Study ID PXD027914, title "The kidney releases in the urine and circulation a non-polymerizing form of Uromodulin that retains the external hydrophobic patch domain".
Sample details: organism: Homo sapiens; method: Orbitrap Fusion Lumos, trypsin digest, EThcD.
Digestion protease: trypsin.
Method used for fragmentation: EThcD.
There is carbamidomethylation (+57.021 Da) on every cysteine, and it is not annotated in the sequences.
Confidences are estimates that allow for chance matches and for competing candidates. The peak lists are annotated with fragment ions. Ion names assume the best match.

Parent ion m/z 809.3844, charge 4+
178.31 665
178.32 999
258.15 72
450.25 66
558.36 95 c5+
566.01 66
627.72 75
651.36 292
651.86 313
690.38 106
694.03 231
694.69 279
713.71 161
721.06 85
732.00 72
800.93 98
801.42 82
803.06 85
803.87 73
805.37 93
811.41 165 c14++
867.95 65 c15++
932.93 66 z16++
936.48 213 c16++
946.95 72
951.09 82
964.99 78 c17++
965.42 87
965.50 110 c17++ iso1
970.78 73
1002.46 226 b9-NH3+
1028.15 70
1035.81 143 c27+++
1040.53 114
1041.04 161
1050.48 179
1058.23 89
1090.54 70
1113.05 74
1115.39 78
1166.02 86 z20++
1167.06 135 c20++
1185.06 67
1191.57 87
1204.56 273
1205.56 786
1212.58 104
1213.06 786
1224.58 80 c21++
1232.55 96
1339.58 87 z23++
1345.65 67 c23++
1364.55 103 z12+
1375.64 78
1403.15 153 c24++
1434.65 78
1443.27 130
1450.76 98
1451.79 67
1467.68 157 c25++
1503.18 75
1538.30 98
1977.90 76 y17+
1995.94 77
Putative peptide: ITLVNDTMMTHPIHLHGMWSDLEDENGK (confidence 0.99)
Molecular formula: C139H216N38O45S3
Precursor mass error: +4.4 ppm
Intensity explained: 21%
Order taken from the database: I1-N5, D6-M8, M9-H11, I13-H14, M18-S20, L22-E23, N26-G27